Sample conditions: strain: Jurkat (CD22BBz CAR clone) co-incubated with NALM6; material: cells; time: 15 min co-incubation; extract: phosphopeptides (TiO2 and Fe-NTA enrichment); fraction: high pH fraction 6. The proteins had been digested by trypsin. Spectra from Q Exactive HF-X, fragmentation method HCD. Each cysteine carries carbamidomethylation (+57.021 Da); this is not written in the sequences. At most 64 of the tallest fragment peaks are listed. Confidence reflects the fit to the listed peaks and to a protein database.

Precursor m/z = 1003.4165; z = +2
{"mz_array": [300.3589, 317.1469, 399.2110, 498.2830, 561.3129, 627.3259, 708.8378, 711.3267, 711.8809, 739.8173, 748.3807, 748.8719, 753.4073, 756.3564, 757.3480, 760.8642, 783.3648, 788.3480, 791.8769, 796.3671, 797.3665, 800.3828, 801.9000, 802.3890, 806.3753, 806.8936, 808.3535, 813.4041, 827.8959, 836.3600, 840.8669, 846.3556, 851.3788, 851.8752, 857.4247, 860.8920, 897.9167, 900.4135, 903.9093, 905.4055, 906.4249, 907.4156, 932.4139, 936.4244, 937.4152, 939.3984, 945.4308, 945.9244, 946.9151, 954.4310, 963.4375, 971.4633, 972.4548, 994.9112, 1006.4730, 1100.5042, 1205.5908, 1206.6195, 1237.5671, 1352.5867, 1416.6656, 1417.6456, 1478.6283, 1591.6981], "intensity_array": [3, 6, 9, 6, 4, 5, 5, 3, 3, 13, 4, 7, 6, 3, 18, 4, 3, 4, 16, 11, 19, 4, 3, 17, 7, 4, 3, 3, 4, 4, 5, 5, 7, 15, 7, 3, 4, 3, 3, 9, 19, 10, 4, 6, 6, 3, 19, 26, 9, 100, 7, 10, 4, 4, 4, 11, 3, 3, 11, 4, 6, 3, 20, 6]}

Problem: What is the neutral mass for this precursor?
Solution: The m/z less the proton mass (1.00728), all multiplied by 2, is 2004.818 Da.

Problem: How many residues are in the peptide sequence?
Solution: The peptide is 17 residues long.

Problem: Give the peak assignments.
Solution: b3 at 317.1469; y3 at 399.2110; y4 at 498.2830; y5 at 627.3259; y13-H3PO4²⁺ at 739.8173; y6 at 756.3564; y14-H3PO4²⁺ at 796.3671; b8-H3PO4 at 808.3535; y14-H2O²⁺ at 836.3600; y7 at 857.4247; y16-H3PO4²⁺ at 903.9093; b9-H3PO4 at 937.4152; prec-H3PO4²⁺ at 954.4310; y8 at 971.4633; prec-NH3²⁺ at 994.9112; y9 at 1100.5042; y10 at 1237.5671; y11 at 1352.5867; y13-H3PO4 at 1478.6283; y14-H3PO4 at 1591.6981

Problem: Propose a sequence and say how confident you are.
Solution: TSQLGS(ph)DHENTEEVSMR(+6) (confidence 99%)

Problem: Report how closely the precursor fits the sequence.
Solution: Compared with the calculated m/z (1003.4168), the error amounts to -0.3 ppm.